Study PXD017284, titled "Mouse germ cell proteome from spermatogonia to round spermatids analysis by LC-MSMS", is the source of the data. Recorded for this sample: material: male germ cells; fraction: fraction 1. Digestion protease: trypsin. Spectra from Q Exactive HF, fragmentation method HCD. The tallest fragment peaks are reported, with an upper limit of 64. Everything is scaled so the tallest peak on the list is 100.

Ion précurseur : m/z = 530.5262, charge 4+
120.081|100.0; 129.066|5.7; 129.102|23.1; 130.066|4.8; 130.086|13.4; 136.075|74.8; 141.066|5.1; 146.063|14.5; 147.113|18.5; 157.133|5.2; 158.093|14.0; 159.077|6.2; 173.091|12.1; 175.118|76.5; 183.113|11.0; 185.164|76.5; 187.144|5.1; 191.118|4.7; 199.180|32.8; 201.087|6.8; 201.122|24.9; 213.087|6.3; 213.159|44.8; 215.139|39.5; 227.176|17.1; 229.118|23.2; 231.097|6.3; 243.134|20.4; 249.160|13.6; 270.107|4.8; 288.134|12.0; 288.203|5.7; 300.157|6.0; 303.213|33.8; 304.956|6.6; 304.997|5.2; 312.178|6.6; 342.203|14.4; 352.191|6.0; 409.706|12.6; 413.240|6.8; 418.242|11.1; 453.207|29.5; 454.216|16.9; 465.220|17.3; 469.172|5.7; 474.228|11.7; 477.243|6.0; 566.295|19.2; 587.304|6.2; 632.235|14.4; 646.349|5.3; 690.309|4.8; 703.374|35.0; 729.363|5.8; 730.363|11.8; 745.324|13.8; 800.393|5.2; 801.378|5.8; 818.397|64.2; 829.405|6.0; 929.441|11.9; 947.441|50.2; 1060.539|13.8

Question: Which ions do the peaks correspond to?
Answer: 120.081 Imm-F, 129.102 y1-H2O, 130.086 y1-NH3, 141.066 internal GT-H2O, 147.113 y1, 159.077 internal GT, 173.091 internal EA-CO, 185.164 a2, 199.180 internal LL-CO, 201.087 internal EA, 201.122 internal VE-CO, 213.087 internal TE-H2O, 213.159 b2, 215.139 internal LE-CO, 227.176 internal LL, 229.118 internal VE, 231.097 internal TE, 243.134 internal LE, 300.157 internal VEA, 303.213 y2, 342.203 b3, 352.191 y6(2+), 409.706 y7(2+), 413.240 b4, 418.242 y3, 465.220 y8-H2O(2+), 474.228 y8(2+), 587.304 y10(2+), 646.349 y5, 703.374 y6, 800.393 y7-H2O, 801.378 y7-NH3, 818.397 y7, 829.405 b8-H2O, 929.441 y8-H2O, 947.441 y8, 1060.539 y9

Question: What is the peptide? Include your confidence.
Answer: IVEAFGTEVLLEN(+0.98)GDIDRK
How sure: confident, 99%
Close rivals: none found

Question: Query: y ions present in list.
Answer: y1, y2, y3, y5, y6, y7, y8, y9 and y10.

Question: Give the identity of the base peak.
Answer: The signal at m/z 120.081 is annotated Imm-F: the immonium ion of phenylalanine.